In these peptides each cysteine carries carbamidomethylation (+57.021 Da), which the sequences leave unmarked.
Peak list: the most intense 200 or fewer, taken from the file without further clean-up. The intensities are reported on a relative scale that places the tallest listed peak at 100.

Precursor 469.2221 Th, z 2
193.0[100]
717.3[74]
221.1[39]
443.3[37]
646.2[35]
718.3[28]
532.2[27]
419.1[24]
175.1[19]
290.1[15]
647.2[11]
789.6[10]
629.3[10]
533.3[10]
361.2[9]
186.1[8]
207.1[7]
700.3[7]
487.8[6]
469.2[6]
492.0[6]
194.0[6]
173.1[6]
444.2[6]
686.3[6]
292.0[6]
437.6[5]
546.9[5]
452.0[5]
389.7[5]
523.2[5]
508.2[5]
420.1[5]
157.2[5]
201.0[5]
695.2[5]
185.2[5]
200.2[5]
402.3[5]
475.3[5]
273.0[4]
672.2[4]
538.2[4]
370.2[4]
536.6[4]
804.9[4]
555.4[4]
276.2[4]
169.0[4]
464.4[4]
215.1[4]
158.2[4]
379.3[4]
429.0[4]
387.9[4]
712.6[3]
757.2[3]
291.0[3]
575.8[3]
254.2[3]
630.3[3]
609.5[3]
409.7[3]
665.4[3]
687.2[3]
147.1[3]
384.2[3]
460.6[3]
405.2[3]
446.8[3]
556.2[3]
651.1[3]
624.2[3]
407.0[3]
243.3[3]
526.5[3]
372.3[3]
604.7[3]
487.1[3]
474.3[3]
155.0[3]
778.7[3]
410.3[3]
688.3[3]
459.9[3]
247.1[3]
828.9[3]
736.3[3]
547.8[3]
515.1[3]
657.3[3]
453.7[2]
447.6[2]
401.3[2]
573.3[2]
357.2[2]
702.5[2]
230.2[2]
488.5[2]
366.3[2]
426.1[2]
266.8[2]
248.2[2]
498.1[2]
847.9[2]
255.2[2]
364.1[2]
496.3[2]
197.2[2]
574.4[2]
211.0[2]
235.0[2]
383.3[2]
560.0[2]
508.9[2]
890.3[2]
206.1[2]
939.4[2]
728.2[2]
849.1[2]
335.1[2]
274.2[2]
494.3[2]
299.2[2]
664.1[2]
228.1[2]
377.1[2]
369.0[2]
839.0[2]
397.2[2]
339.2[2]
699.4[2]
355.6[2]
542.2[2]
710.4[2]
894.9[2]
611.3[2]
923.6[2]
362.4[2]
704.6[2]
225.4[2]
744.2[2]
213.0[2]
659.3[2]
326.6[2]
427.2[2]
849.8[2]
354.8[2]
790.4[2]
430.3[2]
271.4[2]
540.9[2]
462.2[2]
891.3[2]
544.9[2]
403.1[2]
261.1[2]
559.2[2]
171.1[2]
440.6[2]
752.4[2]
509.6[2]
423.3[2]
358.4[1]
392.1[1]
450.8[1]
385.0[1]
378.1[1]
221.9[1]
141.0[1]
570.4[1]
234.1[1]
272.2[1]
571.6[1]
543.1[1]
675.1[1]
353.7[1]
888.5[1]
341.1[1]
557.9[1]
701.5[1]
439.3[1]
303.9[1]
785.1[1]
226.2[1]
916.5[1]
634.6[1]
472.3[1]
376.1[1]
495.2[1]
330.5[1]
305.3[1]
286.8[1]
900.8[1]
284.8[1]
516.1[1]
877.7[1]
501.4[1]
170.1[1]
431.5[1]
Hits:
1. GYANIEDR (almost certain)
Mods: none
Mass error: -0.5 ppm
Explained intensity: 43%
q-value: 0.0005
From protein: DUF2974 domain-containing protein (HMPREF0389_01465, D6GTM7)
Position in protein: 212-219
Taxon: Filifactor alocis
Observed mass: 936.430 Da
Stretches of unproven order: G1-Y2
Explained peaks:
* 175.1 = y1
* 193.0 = a2
* 221.1 = b2
* 290.1 = y2
* 292.0 = b3
* 419.1 = y3
* 420.1 = y3 13C
* 532.2 = y4
* 533.3 = y4 13C
* 629.3 = y5-NH3
* 646.2 = y5
* 647.2 = y5 13C
* 717.3 = y6
* 718.3 = y6 13C

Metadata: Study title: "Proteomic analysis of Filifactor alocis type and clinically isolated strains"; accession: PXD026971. Source organism: Filifactor alocis. Sample conditions: material: cells; medium: fastidious anaerobe agar; time: 3 days; extract: tryptic digest (PreOmics iST). The digest was prepared with trypsin. Data were collected with HCD fragmentation on Orbitrap Fusion. Fragment masses are of low resolution, good to about 0.5 m/z.